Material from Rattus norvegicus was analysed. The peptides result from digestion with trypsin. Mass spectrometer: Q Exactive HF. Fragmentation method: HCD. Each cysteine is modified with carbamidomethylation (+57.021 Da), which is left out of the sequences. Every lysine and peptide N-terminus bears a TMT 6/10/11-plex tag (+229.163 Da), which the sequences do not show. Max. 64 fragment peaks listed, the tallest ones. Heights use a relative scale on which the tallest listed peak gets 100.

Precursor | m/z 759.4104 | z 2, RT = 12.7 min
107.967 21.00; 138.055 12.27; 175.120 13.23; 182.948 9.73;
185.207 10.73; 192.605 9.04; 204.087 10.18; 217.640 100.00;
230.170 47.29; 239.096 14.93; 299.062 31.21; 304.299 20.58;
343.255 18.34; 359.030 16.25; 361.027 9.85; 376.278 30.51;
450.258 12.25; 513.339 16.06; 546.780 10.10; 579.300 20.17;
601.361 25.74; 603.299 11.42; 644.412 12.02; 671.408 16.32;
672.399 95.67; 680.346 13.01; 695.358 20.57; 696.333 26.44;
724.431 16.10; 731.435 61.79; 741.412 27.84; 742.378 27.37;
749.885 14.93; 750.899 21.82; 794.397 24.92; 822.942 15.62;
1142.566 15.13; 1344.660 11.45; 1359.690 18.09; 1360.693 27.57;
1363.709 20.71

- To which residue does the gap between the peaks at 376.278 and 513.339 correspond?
  Between the peaks lies a gap of 137.061, matching histidine (H), for which the residue mass is 137.059.

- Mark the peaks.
  376.278 -> y1 | 513.339 -> y2 | 724.431 -> y4 | 450.258 -> b2 | 579.300 -> b3 | 680.346 -> b4 | 794.397 -> b5 | 1142.566 -> b8 | 750.899 -> precursor-NH3^2+ | 230.170 -> whole tag

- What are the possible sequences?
  GYETNPNHK
P(correct): 99%
Other contenders: none found

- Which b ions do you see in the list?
  b2, b3, b4, b5 and b8.

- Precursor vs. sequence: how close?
  Compared with the calculated m/z (759.4093), the error amounts to +1.5 ppm.

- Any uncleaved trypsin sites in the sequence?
  Count: 0.

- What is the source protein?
  SAFB-like transcription modulator (Sltm, A0A0G2K904), residues 298 to 306 (not unique: other genes encoding it, 1).